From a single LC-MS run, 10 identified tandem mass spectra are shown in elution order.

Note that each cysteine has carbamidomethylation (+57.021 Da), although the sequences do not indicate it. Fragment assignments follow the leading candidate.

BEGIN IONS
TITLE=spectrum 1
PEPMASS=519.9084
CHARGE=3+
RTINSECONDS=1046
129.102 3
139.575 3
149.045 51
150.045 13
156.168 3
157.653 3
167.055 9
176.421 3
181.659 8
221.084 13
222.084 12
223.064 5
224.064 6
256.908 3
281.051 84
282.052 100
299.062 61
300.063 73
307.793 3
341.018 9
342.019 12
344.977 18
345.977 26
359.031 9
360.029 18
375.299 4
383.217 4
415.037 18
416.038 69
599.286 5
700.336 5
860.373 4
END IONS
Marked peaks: {"383.217": "y_3", "599.286": "y_5", "700.336": "y_6", "860.373": "y_7"}
Putative peptide: KAGHTMACTTDAHR picked at isotope +1
Reliability: strong
Lower-ranked matches: -
Modified residues: only the fixed ones | Order taken from the database: K1-A7, T10-D11, A12-R14

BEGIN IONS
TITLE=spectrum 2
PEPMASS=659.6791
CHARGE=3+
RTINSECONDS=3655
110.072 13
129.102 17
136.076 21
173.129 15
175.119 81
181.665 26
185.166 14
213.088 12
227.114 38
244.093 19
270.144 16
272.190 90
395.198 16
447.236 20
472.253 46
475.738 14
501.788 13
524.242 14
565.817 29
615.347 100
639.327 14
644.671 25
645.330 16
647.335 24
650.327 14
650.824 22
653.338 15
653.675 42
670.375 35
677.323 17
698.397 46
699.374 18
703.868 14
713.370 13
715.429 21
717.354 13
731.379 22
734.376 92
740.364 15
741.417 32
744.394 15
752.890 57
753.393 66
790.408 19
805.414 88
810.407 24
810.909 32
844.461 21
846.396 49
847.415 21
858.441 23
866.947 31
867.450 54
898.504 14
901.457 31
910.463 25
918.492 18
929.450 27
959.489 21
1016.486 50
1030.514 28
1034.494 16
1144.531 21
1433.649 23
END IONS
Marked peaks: {"175.119": "y_1", "272.190": "y_4^2+", "715.429": "y_6", "501.788": "y_9^2+", "565.817": "y_10^2+", "752.890": "y_14^2+", "810.407": "y_15^2+", "866.947": "y_16^2+", "472.253": "b_4", "717.354": "b_7", "846.396": "b_8", "1433.649": "b_14", "901.457": "b_17^2+", "698.397": "y_6-17", "898.504": "y_8-17", "858.441": "y_16-17^2+", "227.114": "b_2-17", "1144.531": "b_11-18", "653.338": "parent-18^3+", "653.675": "parent-17^3+", "753.393": "y_14^2+ iso1", "810.909": "y_15^2+ iso1", "867.450": "y_16^2+ iso1"}
Putative peptide: SRLDGSTEQSTVGDVLRR picked at isotope +1
Reliability: very strong
Lower-ranked matches: -
Modified residues: none | Order taken from the database: S1-R2, G5-T7, S10-V12, G13-D14, V15-R17

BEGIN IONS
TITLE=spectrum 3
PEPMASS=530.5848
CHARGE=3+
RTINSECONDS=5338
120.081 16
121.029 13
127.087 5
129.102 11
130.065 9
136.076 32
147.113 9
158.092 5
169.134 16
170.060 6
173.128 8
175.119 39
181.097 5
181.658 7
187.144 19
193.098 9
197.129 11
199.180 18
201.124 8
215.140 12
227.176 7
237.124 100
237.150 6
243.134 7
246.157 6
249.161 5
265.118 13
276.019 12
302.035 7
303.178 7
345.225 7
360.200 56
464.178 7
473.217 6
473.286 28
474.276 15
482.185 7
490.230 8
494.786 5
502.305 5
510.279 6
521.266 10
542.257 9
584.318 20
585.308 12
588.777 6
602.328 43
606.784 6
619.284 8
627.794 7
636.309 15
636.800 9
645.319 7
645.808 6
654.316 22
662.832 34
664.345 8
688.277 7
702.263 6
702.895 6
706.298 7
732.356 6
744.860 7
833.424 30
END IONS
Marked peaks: {"175.119": "y_1", "303.178": "y_2", "360.200": "y_3", "473.286": "y_4", "602.328": "y_5", "542.257": "y_9^2+", "606.784": "y_10^2+", "744.860": "y_12^2+", "265.118": "b_2", "158.092": "y_1-17", "584.318": "y_5-18", "585.308": "y_5-17", "490.230": "y_8-17^2+", "654.316": "y_11-18^2+", "237.124": "a_2", "215.140": "int LE-28", "243.134": "int LE", "482.185": "int SQLE[Cation:Al]", "136.076": "immonium Y"}
Putative peptide: TYLESQLEELGQR and an aluminium ion in place of three protons (+23.958 Da), position not fixed by the fragments
Reliability: strong
Lower-ranked matches: -

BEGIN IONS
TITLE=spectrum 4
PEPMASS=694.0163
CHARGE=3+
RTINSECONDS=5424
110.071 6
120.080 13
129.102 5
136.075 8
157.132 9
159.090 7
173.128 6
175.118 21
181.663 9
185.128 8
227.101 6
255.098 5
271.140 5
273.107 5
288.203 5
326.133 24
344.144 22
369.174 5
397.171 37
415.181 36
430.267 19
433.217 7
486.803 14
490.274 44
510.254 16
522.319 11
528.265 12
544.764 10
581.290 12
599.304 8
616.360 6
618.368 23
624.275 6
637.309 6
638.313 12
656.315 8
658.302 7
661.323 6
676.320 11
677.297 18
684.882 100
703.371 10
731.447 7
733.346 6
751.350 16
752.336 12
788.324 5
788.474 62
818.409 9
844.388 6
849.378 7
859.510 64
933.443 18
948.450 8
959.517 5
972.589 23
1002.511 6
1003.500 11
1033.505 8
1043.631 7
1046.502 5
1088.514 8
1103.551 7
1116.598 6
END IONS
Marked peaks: {"175.118": "y_1", "288.203": "y_2", "616.360": "y_5", "818.409": "y_7", "933.443": "y_8", "1103.551": "y_10", "185.128": "b_2", "1033.505": "b_10", "157.132": "a_2", "110.071": "immonium H", "136.075": "immonium Y", "159.090": "immonium W"}
Putative peptide: LAPEHPYPAGIDDSWAALR picked at isotope +1
Reliability: strong
Lower-ranked matches: -
Modified residues: none | Order taken from the database: L1-A2, P3-A9, D13-S14, W15-A17

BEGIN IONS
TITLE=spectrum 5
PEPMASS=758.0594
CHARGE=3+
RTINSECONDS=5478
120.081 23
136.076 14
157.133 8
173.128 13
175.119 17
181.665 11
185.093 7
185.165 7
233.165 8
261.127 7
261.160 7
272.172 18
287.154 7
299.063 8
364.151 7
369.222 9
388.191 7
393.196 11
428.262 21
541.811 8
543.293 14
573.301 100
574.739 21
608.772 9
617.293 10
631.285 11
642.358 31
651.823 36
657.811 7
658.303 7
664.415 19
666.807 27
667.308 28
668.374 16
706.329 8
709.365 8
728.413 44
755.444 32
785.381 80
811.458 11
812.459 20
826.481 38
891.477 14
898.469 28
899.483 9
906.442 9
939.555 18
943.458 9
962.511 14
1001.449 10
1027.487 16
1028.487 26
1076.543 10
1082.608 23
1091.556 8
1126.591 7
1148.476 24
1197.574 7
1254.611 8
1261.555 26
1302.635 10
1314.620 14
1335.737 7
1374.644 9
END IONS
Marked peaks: {"175.119": "y_1", "272.172": "y_2", "428.262": "y_4", "543.293": "y_5", "642.358": "y_6", "755.444": "y_7", "826.481": "y_8", "939.555": "y_9", "709.365": "b_6", "943.458": "b_8", "666.807": "b_12^2+", "369.222": "y_7-18^2+", "120.081": "immonium F", "667.308": "b_12^2+ iso1"}
Putative peptide: HTQLQTSFGANM[Oxidation]LAIVDGVPR picked at isotope +1
Reliability: very strong
Lower-ranked matches: -
Modified residues: oxidation on M12 | Order taken from the database: H1-T6, S7-F8, G9-M12, G18-V19

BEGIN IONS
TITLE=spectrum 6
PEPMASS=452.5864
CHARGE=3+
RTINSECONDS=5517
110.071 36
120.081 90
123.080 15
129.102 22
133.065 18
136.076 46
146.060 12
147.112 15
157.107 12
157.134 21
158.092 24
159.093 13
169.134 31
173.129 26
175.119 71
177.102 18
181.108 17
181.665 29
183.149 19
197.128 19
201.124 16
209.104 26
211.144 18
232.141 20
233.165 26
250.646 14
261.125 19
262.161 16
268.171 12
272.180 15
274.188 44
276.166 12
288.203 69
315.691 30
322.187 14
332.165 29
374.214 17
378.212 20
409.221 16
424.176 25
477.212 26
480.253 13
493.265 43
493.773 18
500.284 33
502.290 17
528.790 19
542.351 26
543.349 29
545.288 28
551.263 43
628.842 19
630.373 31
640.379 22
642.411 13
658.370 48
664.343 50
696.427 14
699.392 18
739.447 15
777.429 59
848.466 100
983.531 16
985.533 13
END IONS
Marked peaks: {"175.119": "y_1", "276.166": "y_2", "551.263": "y_4", "664.343": "y_5", "777.429": "y_6", "848.466": "y_7", "985.533": "y_8", "493.265": "y_8^2+", "528.790": "y_9^2+", "628.842": "y_11^2+", "157.107": "y_1-18", "158.092": "y_1-17", "477.212": "y_3-17", "322.187": "int LAH", "409.221": "int SLAH", "110.071": "immonium H", "159.093": "immonium W"}
Putative peptide: VSLAHALIGW[Dioxidation]TR
Reliability: strong
Lower-ranked matches: -
Modified residues: dioxidation on W10 | Order taken from the database: S2-L3, G9-W10

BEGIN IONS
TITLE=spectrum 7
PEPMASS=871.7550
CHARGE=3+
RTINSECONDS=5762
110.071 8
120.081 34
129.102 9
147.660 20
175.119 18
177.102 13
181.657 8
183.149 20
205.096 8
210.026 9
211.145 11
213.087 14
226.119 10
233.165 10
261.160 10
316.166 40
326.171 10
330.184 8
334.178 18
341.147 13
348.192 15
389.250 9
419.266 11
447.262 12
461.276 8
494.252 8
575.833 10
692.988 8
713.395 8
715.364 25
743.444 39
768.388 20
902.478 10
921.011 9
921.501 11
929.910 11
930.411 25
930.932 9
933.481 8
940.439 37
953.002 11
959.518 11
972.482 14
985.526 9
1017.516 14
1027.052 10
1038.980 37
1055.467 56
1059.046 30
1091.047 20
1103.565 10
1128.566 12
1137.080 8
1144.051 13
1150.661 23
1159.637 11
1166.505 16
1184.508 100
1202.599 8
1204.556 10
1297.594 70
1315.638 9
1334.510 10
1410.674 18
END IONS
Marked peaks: {"175.119": "y_1", "743.444": "y_7", "959.518": "y_9", "1159.637": "y_11", "1038.980": "y_18^2+", "1144.051": "y_20^2+", "211.145": "b_2", "326.171": "b_3", "316.166": "y_3-17", "183.149": "a_2", "110.071": "immonium H"}
Putative peptide: LPDPLPCEAYCHSLTDPSILSAR picked at isotope +1
Reliability: strong
Lower-ranked matches: -
Modified residues: only the fixed ones | Order taken from the database: L1-P2, P4-L5, P6-H12, S13-L14, T15-D16, P17-A22

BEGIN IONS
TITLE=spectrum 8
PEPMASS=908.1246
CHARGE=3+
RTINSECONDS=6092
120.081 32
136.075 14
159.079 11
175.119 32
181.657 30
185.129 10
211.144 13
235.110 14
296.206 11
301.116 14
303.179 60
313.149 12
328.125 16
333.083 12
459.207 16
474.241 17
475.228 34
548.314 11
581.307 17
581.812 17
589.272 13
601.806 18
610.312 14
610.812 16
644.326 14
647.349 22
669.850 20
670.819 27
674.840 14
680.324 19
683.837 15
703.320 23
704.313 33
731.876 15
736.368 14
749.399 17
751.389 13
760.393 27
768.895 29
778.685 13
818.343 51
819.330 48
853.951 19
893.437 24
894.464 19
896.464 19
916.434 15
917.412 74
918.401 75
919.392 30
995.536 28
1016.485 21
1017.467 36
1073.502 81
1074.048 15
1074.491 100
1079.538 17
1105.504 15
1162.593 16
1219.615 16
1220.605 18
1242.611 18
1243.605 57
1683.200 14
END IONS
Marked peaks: {"175.119": "y_1", "303.179": "y_3", "475.228": "y_5", "589.272": "y_6", "703.320": "y_7", "818.343": "y_8", "917.412": "y_9", "459.207": "y_9^2+", "1016.485": "y_10", "1073.502": "y_11", "1243.605": "y_13", "893.437": "b_10", "1219.615": "b_14", "610.312": "b_14^2+", "683.837": "b_15^2+", "768.895": "b_17^2+", "853.951": "b_19^2+", "669.850": "y_14-18^2+", "328.125": "b_5-18", "674.840": "b_15-18^2+", "894.464": "b_20-18^2+", "301.116": "int GN[Deamidated]GA", "120.081": "immonium F", "610.812": "b_14^2+ iso1"}
Putative peptide: SGGGSPTVHIGPTAFLGLGVVDNNGN[Deamidated]GAR
Reliability: strong
Lower-ranked matches: SGGGSPTVHIGPTAFLGLGVVDNN[Deamidated]GNGAR, very weak
Modified residues: deamidation on N26 | Order taken from the database: S1-I10, G11-A14, G25-N26, G27-A28

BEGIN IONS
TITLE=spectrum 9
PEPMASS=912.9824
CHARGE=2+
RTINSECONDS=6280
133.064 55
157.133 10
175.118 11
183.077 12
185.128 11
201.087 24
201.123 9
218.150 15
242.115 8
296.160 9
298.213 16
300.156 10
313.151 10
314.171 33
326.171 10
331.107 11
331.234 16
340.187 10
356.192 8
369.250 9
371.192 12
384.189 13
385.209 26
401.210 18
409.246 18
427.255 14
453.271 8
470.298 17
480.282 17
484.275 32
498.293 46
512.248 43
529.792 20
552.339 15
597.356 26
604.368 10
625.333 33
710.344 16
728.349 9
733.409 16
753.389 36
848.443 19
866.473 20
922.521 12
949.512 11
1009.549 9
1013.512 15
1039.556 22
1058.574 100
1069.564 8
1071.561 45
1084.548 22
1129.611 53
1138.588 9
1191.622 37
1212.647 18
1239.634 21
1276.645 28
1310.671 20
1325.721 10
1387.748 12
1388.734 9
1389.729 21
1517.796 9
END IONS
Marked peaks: {"175.118": "y_1", "922.521": "y_7", "1009.549": "y_8", "1138.588": "y_9", "1239.634": "y_10", "1310.671": "y_11", "201.123": "b_2"}
Putative peptide: LSEALATESWYLATLR picked at isotope +1
Reliability: strong
Lower-ranked matches: -
Modified residues: none | Order taken from the database: L1-S2, E3-L5, W10-L15

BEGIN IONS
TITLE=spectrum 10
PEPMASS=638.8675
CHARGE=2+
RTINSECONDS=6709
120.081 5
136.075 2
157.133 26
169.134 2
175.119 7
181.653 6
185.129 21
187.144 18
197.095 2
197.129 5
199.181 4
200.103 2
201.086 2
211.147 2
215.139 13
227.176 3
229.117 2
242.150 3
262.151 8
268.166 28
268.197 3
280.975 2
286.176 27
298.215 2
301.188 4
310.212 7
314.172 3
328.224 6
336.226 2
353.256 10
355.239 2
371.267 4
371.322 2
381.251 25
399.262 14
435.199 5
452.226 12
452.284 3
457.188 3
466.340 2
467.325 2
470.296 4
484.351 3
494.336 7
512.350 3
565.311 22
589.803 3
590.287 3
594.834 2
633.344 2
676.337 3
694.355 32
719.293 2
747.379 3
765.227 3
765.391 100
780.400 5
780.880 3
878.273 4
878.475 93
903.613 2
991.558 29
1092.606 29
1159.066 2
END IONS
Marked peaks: {"175.119": "y_1", "262.151": "y_2", "452.226": "y_3", "565.311": "y_4", "694.355": "y_5", "765.391": "y_6", "878.475": "y_7", "991.558": "y_8", "1092.606": "y_9", "185.129": "b_2", "286.176": "b_3", "399.262": "b_4", "512.350": "b_5", "435.199": "y_3-17", "676.337": "y_5-18", "747.379": "y_6-18", "594.834": "y_10-17^2+", "268.166": "b_3-18", "381.251": "b_4-18", "494.336": "b_5-18", "157.133": "a_2", "371.267": "a_4", "484.351": "a_5", "187.144": "int LT-28", "197.129": "int LT-18", "199.181": "int LL-28", "201.086": "int AE", "215.139": "int LT", "227.176": "int LL", "298.215": "int LLA", "310.212": "int LTL-18", "314.172": "int LAE", "328.224": "int LTL"}
Putative peptide: ALTLLAELW[Trp->Kynurenin]SR
Reliability: strong
Lower-ranked matches: -
Modified residues: oxidation to kynurenine on W9 | Order taken from the database: A1-L2

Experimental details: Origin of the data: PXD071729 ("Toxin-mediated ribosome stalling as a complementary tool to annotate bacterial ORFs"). The sample analysed here came from Mycobacterium tuberculosis H37Rv. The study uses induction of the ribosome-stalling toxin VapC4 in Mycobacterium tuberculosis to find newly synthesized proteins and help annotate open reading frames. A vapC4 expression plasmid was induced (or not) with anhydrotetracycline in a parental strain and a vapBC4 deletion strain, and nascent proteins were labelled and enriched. Protein cleavage by trypsin. Recorded on Orbitrap Eclipse.